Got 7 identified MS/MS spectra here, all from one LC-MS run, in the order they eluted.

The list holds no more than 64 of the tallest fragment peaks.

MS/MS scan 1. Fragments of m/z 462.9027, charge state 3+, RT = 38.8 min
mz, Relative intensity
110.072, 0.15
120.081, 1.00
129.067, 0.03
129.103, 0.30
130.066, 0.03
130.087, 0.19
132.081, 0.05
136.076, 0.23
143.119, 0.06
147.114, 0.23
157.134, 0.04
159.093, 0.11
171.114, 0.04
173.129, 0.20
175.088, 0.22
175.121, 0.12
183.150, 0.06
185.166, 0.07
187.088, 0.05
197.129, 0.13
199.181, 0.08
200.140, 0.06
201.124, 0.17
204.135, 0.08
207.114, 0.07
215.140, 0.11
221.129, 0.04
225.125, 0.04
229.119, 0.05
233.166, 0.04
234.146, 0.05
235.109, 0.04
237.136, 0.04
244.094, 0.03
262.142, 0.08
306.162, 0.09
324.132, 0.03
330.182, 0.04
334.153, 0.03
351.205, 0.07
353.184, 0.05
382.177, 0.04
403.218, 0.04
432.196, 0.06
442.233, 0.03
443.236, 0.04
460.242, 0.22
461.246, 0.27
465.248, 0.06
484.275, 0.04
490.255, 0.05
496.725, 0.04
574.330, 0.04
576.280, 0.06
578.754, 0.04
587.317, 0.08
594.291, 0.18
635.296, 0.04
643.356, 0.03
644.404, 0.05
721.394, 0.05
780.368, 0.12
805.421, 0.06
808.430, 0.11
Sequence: VHVTMESLLDDK
Confidence in the match: 0.90
Chemical formula: C59H99N15O21S
Cleavages seen: 4 of 11
Stretches of unproven order: V1-H2, V3-L8, L9-D10
Matched peaks: 129.10 y1-H2O, 147.11 y1, 130.09 y1-NH3, 110.07 immonium H, 262.14 y2, 490.26 y4, 237.14 b2

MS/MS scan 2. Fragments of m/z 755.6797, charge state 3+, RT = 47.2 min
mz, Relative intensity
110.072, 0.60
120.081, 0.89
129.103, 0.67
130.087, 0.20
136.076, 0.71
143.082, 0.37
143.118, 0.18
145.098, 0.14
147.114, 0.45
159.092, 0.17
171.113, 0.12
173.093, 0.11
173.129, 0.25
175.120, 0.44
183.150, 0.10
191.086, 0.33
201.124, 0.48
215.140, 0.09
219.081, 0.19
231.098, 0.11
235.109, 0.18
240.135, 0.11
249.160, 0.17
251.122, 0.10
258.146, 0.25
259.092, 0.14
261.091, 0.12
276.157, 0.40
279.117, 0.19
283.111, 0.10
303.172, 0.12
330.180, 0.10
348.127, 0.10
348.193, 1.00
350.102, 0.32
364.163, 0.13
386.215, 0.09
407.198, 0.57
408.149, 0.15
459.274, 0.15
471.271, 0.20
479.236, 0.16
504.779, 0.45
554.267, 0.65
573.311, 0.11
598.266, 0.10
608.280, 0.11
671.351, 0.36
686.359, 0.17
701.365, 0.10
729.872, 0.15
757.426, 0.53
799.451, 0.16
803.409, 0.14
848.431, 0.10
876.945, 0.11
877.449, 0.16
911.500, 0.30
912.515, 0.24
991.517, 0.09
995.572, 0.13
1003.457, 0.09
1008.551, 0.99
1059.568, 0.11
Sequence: SDM(ox)YFFSPEHPPLTEPAQR
Confidence in the match: 0.99
Chemical formula: C102H145N25O32S
Cleavages seen: 11 of 18
Stretches of unproven order: S1-M3, P8-E9, P12-L13, T14-E15, P16-Q18
Matched peaks: 1008.55 y9, 120.08 immonium F, 136.08 immonium Y, 110.07 immonium H, 504.78 y9(2+), 175.12 y1, 671.35 int. PEHPPL, 350.10 b3, 911.50 y8, 471.27 y4, 686.36 y12(2+), 877.45 y15(2+) M+1, 729.87 y13(2+), 803.41 y14(2+), 364.16 int. PEH, 876.95 y15(2+), 573.31 y10(2+), 701.37 y6, 991.52 y9-NH3

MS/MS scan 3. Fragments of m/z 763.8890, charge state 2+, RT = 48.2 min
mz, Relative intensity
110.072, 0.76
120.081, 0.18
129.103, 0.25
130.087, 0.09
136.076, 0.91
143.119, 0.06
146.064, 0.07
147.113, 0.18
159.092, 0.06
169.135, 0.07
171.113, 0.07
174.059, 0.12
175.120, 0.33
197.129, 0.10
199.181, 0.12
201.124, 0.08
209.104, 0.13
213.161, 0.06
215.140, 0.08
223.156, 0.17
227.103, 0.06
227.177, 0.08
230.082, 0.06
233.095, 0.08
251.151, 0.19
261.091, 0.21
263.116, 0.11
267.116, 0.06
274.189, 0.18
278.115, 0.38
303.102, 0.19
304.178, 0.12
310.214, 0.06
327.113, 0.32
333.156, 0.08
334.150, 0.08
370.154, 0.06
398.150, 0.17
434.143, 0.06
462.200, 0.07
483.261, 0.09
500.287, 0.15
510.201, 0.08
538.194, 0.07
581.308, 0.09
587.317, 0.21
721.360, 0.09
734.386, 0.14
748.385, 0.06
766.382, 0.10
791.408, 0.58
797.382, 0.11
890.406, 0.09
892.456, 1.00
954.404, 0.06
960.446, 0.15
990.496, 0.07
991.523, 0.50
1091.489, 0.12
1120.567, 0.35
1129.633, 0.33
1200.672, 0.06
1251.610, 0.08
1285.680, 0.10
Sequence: (ac)-M(ox)HAPVLVLQDSMK
Confidence in the match: 0.90
Chemical formula: C66H111N17O20S2
Cleavages seen: 4 of 12
Stretches of unproven order: M1-H2, P4-V7, L8-M12
Matched peaks: 110.07 immonium H, 1129.63 y10, 327.11 b2, 129.10 y1-H2O, 147.11 y1, 398.15 b3, 263.12 b2-CH4SO, 721.36 y6, 130.09 y1-NH3, 334.15 b3-CH4SO, 462.20 y4-H2O, 370.15 a3, 1200.67 y11
Looks chimeric with: GGYMEVTGFSPEVR, charge 2, m/z 764.86; its peaks: 175.12 y1, 274.19 y2, 278.12 b3, 500.29 y4, 587.32 y5, 734.39 y6, 791.41 y7, 892.46 y8, 991.52 y9, 1120.57 y10, 1251.61 y11

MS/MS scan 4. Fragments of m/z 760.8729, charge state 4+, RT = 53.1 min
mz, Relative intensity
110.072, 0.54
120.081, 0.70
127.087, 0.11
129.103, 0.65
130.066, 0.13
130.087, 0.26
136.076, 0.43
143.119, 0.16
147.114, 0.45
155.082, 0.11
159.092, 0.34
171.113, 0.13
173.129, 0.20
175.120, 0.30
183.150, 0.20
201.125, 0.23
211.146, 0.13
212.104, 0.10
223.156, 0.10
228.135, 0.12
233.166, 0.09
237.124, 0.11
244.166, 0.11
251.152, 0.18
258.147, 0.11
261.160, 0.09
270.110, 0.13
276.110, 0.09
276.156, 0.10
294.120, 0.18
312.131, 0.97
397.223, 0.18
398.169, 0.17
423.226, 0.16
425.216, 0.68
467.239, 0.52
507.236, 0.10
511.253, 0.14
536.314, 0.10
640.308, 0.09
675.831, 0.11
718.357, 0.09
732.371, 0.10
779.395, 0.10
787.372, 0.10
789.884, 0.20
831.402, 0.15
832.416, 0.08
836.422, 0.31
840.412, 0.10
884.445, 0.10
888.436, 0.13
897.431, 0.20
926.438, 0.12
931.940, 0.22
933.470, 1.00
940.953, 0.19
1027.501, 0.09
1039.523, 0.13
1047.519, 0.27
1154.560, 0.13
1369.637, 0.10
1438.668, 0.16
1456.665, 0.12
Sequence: SSHLPLTQYDHALDTNSLNPGDQIFEK
Confidence in the match: 0.99
Chemical formula: C133H202N36O46
Cleavages seen: 17 of 26
Stretches of unproven order: S1-H3, P5-H11, D22-Q23
Matched peaks: 933.47 y8, 312.13 b3, 120.08 immonium F, 425.22 b4, 129.10 y1-H2O, 110.07 immonium H, 467.24 y8(2+), 147.11 y1, 136.08 immonium Y, 836.42 y7, 1047.52 y9, 130.09 y1-NH3, 201.13 int. SL, 931.94 b17-H2O(2+), 183.15 int. LP-CO, 789.88 b14(2+), 897.43 b16(2+), 173.13 int. SL-CO, 940.95 b17(2+), 294.12 b3-H2O, 251.15 int. HL, 397.22 a4, 398.17 int. PGDQ, 1438.67 b26-H2O(2+), 423.23 y3, 831.40 b15-H2O(2+), 511.25 int. PGDQI, 270.11 int. PGD, 130.07 y2-NH3(2+), 211.15 int. LP, 888.44 b16-H2O(2+), 228.14 int. LN, 675.83 b12(2+), 127.09 int. PG-CO, 155.08 int. PG, 258.15 y2-H2O, 223.16 int. HL-CO, 840.41 b15(2+), 732.37 b13(2+), 276.16 y2, 212.10 int. NP, 779.40 y6, 536.31 y4, 640.31 b11(2+), 261.16 int. IF, 233.17 int. IF-CO

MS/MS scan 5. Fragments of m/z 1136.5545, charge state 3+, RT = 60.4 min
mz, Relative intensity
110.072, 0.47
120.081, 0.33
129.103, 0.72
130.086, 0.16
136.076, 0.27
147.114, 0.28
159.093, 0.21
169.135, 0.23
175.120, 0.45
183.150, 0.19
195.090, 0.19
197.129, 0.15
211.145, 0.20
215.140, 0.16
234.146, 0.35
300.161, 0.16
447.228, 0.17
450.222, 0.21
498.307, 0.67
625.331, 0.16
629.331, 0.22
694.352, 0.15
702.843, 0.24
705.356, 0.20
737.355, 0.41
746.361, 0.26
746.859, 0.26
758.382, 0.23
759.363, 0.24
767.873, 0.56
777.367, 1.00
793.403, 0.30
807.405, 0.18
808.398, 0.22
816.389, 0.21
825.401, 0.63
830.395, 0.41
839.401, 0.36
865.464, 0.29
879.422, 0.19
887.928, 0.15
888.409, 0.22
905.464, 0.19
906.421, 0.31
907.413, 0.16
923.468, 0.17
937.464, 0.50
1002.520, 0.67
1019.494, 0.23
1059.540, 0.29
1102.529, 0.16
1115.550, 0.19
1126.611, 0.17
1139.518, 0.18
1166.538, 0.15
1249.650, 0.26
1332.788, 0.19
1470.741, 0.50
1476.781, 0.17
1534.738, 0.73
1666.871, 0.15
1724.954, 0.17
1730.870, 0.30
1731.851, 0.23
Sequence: RLIDYGFHGPTM(ox)SWPVPGTLM(ox)IEPTESESK
Confidence in the match: 0.90
Chemical formula: C152H231N37O48S2
Cleavages seen: 16 of 29
Stretches of unproven order: R1-D4, Y5-F7, P10-T11, P17-L20, I22-E23, P24-E26, S27-E28
Matched peaks: 777.37 y7, 1534.74 y14, 129.10 y1-H2O, 498.31 b4, 1002.52 b8, 767.87 y14(2+), 1470.74 y14-CH4SO, 937.46 b16(2+), 110.07 immonium H, 830.40 b14-H2O(2+), 737.36 b13-H2O(2+), 839.40 b14(2+), 234.15 y2, 120.08 immonium F, 1730.87 y16, 865.46 b7, 1059.54 b9, 147.11 y1, 136.08 immonium Y, 746.86 b13(2+) M+1, 746.36 b13(2+), 702.84 b12(2+), 759.36 y7-H2O, 1019.49 y9, 169.14 int. PV-CO, 888.41 y8-H2O, 808.40 y15-H2O(2+), 629.33 b11(2+), 159.09 immonium W, 450.22 y4, 195.09 int. HG, 879.42 b15-NH3(2+), 130.09 y1-NH3, 215.14 int. TL, 1102.53 y10-CH4SO, 197.13 int. PV, 1666.87 y16-CH4SO, 1166.54 y10, 887.93 b15(2+)

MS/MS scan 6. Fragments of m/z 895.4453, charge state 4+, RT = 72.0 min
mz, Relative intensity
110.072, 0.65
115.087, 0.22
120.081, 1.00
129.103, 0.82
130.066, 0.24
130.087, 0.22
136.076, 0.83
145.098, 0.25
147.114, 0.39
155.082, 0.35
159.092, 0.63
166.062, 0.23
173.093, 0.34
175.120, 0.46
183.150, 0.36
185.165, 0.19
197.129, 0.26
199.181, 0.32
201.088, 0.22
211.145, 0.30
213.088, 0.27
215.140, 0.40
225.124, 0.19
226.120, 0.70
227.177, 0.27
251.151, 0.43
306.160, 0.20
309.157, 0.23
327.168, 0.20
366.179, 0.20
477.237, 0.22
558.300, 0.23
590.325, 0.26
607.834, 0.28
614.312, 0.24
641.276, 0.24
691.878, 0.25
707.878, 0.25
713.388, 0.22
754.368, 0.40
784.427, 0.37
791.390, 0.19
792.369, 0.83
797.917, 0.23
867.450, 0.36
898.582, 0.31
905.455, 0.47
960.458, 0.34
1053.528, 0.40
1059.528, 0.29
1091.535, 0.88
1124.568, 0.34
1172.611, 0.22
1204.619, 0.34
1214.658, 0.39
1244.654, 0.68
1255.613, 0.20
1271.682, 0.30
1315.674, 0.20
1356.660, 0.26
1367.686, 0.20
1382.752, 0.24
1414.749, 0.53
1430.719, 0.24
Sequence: IHDLIGIHTDVPAPDMGTNPQTMAWILDEYSK
Confidence in the match: 0.90
Chemical formula: C159H244N40O50S2
Cleavages seen: 15 of 31
Stretches of unproven order: I1-H2, L4-D10, P12-A13, P14-D15, M16-N19, P20-Q21, D28-S31
Matched peaks: 136.08 immonium Y, 129.10 y1-H2O, 110.07 immonium H, 159.09 immonium W, 251.15 b2, 1053.53 y8, 754.37 y6, 147.11 y1, 1214.66 b11, 867.45 y7, 1124.57 y9, 607.83 b11(2+), 1356.66 y11, 691.88 b13(2+), 641.28 y5, 1382.75 b13, 558.30 b10(2+), 797.92 b15(2+), 309.16 int. PQT-H2O, 130.09 y1-NH3, 366.18 b3, 1255.61 y10, 327.17 int. PQT, 791.39 y13(2+)

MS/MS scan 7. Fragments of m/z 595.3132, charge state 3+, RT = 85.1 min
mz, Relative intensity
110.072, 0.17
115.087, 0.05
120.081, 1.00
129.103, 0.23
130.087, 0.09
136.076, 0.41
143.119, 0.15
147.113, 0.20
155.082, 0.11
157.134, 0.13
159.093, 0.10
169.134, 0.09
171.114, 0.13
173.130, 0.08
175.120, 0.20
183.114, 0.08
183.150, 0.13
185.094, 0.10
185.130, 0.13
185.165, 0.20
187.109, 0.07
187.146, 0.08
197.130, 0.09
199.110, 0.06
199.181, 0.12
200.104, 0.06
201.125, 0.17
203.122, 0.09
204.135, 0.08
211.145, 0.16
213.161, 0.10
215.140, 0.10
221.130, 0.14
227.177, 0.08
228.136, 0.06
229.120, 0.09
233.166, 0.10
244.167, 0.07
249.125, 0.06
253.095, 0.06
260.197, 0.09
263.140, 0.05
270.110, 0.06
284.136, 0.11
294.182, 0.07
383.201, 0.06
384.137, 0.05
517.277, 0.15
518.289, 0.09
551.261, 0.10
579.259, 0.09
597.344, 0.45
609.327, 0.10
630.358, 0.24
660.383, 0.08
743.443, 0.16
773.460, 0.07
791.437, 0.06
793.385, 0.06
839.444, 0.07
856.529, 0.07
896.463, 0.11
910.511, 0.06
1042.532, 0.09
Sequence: TFTPTQVLGMVFSDLK
Confidence in the match: 0.90
Chemical formula: C82H130N18O24S
Cleavages seen: 6 of 15
Stretches of unproven order: T1-F2, T3-L8, M10-V11, F12-D14
Matched peaks: 120.08 immonium F, 129.10 y1-H2O, 147.11 y1, 221.13 a2, 896.46 y8, 609.33 y5, 260.20 y2, 130.09 y1-NH3, 839.44 y7, 249.13 b2

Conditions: Peptides were generated by digestion with trypsin. Method used for fragmentation: HCD.